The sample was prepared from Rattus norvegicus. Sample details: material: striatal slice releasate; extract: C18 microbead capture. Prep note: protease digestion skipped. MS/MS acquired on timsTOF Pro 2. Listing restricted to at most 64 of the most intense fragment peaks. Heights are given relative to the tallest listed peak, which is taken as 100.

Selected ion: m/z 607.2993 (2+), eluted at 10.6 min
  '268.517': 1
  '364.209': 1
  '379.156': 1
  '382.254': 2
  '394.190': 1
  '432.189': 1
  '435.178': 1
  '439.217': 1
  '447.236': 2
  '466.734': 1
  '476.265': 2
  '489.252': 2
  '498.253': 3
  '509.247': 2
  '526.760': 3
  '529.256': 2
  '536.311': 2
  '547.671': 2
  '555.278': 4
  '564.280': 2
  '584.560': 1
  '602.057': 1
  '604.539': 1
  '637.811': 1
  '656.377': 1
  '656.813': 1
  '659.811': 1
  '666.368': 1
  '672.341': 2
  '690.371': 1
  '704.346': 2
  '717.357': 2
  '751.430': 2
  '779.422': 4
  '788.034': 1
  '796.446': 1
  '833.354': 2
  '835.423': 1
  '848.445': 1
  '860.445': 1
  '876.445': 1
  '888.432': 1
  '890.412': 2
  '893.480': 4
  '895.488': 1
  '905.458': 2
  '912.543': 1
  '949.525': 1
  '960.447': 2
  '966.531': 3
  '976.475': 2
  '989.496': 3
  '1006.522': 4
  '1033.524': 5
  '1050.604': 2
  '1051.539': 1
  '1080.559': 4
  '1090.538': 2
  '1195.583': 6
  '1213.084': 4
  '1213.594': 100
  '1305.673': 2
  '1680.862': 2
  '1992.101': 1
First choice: RPKPGGWNTGGS - high, 90%
PTMs: none
Chemical formula: C52H80N18O16
Bonds covered: 7 of 11
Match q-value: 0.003
Source protein: Major prion protein (Prnp, P13852)
Position in protein: 25-36
Species: Rattus norvegicus
Neutral mass: 1212.584 Da
Annotation: 382.254 = b3+; 435.178 = y5+; 447.236 = b8++; 489.252 = b9-NH3++; 529.256 = y11++; 536.311 = b5+; 751.430 = a7+; 779.422 = b7+; 876.445 = b8-NH3+; 893.480 = b8+; 960.447 = y10+; 976.475 = b9-H2O+; 1033.524 = b10-H2O+; 1051.539 = b10+; 1090.538 = b11-H2O+; 1213.594 = parent+